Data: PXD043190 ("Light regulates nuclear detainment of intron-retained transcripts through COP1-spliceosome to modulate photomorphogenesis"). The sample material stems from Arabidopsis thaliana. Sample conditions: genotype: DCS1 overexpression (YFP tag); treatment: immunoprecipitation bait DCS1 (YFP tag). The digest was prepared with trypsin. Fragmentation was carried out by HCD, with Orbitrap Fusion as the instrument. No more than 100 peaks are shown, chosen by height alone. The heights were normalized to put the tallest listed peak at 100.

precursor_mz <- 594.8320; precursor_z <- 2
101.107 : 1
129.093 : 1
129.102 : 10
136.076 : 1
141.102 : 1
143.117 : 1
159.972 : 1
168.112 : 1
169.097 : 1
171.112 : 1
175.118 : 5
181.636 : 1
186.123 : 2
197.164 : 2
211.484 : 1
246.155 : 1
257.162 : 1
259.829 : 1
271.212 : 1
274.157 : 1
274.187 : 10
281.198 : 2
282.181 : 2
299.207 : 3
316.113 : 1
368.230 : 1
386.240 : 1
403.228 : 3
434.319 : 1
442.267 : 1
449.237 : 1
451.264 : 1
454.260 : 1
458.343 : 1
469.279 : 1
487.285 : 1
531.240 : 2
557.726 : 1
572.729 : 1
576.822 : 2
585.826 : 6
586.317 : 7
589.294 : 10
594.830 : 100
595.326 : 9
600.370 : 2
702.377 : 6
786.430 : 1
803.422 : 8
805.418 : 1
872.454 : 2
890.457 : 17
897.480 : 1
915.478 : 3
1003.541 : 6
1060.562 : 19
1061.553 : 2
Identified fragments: 101.107 [a1]; 143.117 [internal GL-CO]; 168.112 [b2-H2O]; 169.097 [b2-NH3]; 171.112 [internal GL]; 175.118 [y1]; 186.123 [b2]; 257.162 [y2-NH3]; 271.212 [a3]; 274.187 [y2]; 281.198 [b3-H2O]; 282.181 [b3-NH3]; 299.207 [b3]; 316.113 [internal GEE]; 368.230 [b4-H2O]; 386.240 [b4]; 403.228 [y3]; 449.237 [b9-H2O++]; 469.279 [b5-H2O]; 487.285 [b5]; 585.826 [precursor-H2O++]; 586.317 [precursor-NH3++]; 589.294 [y5]; 594.830 [precursor++]; 600.370 [b6]; 702.377 [y6]; 786.430 [b8]; 803.422 [y7]; 872.454 [y8-H2O]; 890.457 [y8]; 915.478 [b9]; 1003.541 [y9]; 1060.562 [y10]
Peptide call: KGLSTIGEEVR - 99%
Monoisotopic mass: 1187.6510 Da; Intensity explained: 84%; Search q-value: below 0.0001